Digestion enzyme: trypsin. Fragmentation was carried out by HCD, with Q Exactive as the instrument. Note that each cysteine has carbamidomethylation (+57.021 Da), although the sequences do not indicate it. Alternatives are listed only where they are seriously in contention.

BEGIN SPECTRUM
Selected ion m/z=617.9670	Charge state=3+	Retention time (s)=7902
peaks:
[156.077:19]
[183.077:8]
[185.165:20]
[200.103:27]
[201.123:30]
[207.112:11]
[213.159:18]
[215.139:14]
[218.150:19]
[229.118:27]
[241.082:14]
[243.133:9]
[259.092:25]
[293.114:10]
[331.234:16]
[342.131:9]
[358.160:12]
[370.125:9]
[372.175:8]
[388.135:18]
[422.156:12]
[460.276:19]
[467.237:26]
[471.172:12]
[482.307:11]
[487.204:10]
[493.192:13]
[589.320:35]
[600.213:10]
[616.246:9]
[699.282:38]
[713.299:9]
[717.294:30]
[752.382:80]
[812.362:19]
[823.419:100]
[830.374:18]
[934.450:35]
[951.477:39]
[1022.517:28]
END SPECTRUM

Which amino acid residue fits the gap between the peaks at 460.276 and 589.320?
Delta = 129.044; match: glutamate (E) (residue mass 129.043).

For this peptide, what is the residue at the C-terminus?
Lysine, K.

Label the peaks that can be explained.
218.150 is y2 | 331.234 is y3 | 460.276 is y4 | 589.320 is y5 | 752.382 is y6 | 823.419 is y7 | 951.477 is y8 | 1022.517 is y9 | 229.118 is b2 | 358.160 is b3 | 487.204 is b4 | 616.246 is b5 | 717.294 is b6 | 830.374 is b7 | 934.450 is y8-NH3 | 467.237 is y8-H2O^2 | 699.282 is b6-H2O | 812.362 is b7-H2O | 201.123 is a2 | 200.103 is int. AQ | 215.139 is int. TL | 241.082 is int. EE-H2O | 243.133 is int. EL | 259.092 is int. EE | 293.114 is int. YE | 370.125 is int. EEE-H2O | 372.175 is int. EEL | 388.135 is int. EEE | 422.156 is int. YEE | 493.192 is int. AYEE

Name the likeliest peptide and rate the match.
- VEEEETLAQAYEELAK [99%]

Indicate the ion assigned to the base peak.
Ion: y7. m/z: 823.419. Corresponds to the last 7 residues (AYEELAK), charge 1+.

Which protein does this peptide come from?
PspA/IM30 family protein (aq_1345, O67361), residues 185 to 200.

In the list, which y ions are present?
y2, y3, y4, y5, y6, y7, y8 and y9.

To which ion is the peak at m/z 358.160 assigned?
Identity of m/z 358.160: b3 - the first 3 residues (VEE), charge 1+.